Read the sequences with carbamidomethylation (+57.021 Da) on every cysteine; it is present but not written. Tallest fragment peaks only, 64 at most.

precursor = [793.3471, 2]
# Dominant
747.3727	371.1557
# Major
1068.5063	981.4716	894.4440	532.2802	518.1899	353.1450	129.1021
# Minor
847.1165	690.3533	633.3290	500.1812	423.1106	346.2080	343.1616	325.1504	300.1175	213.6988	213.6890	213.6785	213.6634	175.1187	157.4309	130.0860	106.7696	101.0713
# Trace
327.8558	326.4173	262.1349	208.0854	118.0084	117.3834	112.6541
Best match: [-17.0265]-QTSAM[+15.9949]SSFGGTGGGSVR
Estimated confidence: 99%
Calculated monoisotopic mass: 1584.6838 Da
Error: -2.6 ppm
Intensity explained: 69%
Bonds covered: 10 of 16
Protein's organism: Mus musculus
Peak assignments: {"y9": 747.3727, "b4": 371.1557, "y10": 894.4440, "y12": 1068.5063, "y6": 532.2802, "b4-H2O": 353.1450, "y11": 981.4716, "b5": 518.1899, "y1": 175.1187, "y7": 633.3290, "y8": 690.3533, "b3": 300.1175, "b5-H2O": 500.1812, "Q immonium": 101.0713, "a4": 343.1616}

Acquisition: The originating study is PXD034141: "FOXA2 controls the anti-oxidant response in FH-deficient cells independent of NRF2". Species sampled: Mus musculus. Experimental condition: strain: Fh1-/- clone 1 cell line; material: cells; genotype: Fh1 knockout; time: 48 hours culture; extract: RIME immunoprecipitation, on-bead tryptic digest. Digest: trypsin. The measurements used Q Exactive HF as the mass spectrometer and HCD for fragmentation.